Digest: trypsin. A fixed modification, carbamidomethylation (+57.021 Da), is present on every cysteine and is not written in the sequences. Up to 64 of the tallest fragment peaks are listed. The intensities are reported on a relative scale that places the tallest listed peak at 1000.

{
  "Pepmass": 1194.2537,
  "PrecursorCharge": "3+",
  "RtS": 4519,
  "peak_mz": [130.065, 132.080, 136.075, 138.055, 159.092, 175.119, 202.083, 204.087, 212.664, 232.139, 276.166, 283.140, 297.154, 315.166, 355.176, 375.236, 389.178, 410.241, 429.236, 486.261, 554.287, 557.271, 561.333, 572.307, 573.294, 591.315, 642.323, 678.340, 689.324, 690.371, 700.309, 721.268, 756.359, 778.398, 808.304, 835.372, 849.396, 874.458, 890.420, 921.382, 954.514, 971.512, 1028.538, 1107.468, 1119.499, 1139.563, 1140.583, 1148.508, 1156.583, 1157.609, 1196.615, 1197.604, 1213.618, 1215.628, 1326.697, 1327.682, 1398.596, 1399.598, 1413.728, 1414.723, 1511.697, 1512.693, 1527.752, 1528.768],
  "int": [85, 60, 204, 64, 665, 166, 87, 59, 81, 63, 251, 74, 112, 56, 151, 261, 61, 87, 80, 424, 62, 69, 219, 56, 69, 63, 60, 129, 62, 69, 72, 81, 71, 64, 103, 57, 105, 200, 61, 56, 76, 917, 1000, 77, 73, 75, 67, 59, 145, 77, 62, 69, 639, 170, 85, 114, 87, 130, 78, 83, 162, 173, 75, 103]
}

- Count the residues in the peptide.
  The peptide has 34 residues.

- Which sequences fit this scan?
  1) YSIGGLSPN(deam)SEYEIWVSAVNSIGQGPPSESVVTR (95%)

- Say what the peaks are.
  imm Y 136.075, imm W 159.092, y1+ 175.119, int NS 202.083, y2+ 276.166, int QGP 283.140, int NSI-H2O 297.154, int NSI 315.166, y3+ 375.236, y9++ 486.261, y5+ 561.333, b6-H2O+ 573.294, b6+ 591.315, b7+ 678.340, y6+ 690.371, int PN(deam)SEYE 721.268, y8+ 874.458, b9+ 890.420, y9+ 971.512, y10+ 1028.538, y11-NH3+ 1139.563, y11+ 1156.583, y12+ 1213.618, y13+ 1326.697, b13+ 1398.596, b13+ 13C 1399.598, y14+ 1413.728, y14+ 13C 1414.723, b14+ 1511.697, b14+ 13C 1512.693, y15+ 1527.752, y15+ 13C 1528.768

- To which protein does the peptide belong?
  Receptor-type tyrosine-protein phosphatase S (Ptprs, B0V2N1, Mus musculus), residues 374 to 407 (other genes whose proteins hold it: 2).

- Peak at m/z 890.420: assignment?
  m/z 890.420 corresponds to b9+, i.e. the first 9 residues (YSIGGLSPN), charge 1+.

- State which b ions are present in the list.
  b6, b7, b9, b13 and b14.

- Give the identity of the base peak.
  The peak at m/z 1028.538 belongs to y10+, i.e. the last 10 residues (GPPSESVVTR), charge 1+.